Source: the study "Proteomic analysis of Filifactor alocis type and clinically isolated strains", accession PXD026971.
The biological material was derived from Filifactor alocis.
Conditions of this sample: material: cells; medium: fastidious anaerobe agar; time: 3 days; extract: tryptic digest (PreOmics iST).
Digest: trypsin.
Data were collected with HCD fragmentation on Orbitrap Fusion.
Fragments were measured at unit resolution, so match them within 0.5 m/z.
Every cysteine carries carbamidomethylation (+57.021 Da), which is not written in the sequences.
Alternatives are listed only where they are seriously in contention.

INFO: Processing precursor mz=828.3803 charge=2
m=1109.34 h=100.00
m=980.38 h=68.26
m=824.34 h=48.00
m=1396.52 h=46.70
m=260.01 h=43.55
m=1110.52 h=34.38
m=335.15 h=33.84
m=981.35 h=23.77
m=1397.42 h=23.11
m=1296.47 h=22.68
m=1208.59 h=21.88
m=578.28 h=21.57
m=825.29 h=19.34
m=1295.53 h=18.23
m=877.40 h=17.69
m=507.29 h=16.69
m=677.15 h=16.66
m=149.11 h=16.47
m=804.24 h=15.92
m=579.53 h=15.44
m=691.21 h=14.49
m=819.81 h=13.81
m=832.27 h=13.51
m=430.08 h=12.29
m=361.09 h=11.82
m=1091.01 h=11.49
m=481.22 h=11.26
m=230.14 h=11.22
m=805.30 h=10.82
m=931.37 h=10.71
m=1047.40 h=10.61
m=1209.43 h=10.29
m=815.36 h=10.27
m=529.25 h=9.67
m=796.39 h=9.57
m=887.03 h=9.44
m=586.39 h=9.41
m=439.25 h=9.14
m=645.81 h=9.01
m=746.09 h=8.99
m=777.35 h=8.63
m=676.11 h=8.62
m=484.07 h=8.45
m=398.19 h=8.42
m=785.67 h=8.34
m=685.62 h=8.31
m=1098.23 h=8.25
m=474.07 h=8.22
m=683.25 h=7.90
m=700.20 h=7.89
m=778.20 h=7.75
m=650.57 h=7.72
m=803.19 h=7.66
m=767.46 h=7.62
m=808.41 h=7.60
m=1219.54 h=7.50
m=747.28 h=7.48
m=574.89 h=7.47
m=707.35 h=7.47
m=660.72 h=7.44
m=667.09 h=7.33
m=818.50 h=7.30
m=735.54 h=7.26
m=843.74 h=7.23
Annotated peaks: y2+ = 335.15 | y4+ = 507.29 | y5+ = 578.28 | y6+ = 677.15 | y7+ = 824.34 | y9+ = 980.38 | y10+ = 1109.34 | y11+ = 1208.59 | y12+ = 1295.53 | y13+ = 1396.52 | b2+ = 260.01 | b3+ = 361.09 | b6+ = 676.11 | b8+ = 832.27 | b4-H2O+ = 430.08 | b5-H2O+ = 529.25 | b8-NH3+ = 815.36 | y7+ iso1 = 825.29 | y9+ iso1 = 981.35 | y10+ iso1 = 1110.52 | y11+ iso1 = 1209.43 | y13+ iso1 = 1397.42
Assignment: MQTSVEGVFVAGDCR
Confidence in the match: 99%
Modified residues: only the fixed ones
Mass error: +1.0 ppm
Explained intensity: 59%
Bonds covered: 10 of 14
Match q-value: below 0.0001
Protein match: Thioredoxin reductase (trxB, D6GPI8)
Location: 270-284
Species: Filifactor alocis
Order taken from the database: M1-Q2, G7-V8, G12-D13, C14-R15